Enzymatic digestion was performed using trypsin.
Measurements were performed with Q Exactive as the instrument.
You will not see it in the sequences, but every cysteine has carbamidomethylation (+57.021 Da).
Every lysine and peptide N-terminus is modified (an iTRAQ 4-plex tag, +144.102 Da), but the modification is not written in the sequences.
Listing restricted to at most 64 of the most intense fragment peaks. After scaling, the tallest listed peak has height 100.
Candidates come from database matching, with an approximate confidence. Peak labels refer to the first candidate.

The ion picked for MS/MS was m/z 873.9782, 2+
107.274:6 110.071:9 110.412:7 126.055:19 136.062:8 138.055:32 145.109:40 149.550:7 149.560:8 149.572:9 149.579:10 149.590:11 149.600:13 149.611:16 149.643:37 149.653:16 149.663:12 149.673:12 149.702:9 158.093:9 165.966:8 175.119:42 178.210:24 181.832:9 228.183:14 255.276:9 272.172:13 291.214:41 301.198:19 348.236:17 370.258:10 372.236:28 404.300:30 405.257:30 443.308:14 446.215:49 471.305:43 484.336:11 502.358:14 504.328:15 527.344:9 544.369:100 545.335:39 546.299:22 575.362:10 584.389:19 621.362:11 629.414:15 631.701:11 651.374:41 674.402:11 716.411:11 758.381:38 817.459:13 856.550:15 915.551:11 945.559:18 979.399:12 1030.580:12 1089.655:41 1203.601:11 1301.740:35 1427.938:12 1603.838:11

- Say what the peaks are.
  175.119 -> y1+ +R | 272.172 -> y2+ +P | 544.369 -> y3+ +K | 716.411 -> y5+ +GD | 817.459 -> y6+ +T | 1089.655 -> y7+ +K | 545.335 -> y7++ | 1301.740 -> y9+ +PD | 651.374 -> y9++ | 446.215 -> b2+ +WD | 158.093 -> y1-NH3+ | 527.344 -> y3-NH3+ | 546.299 -> int(DKTG) | 758.381 -> int(PDKTGD) | 145.109 -> cleaved tag

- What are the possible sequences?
  1. WDPDKTGDKPR: 0.99

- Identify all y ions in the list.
  y1, y2, y3, y5, y6, y7 and y9.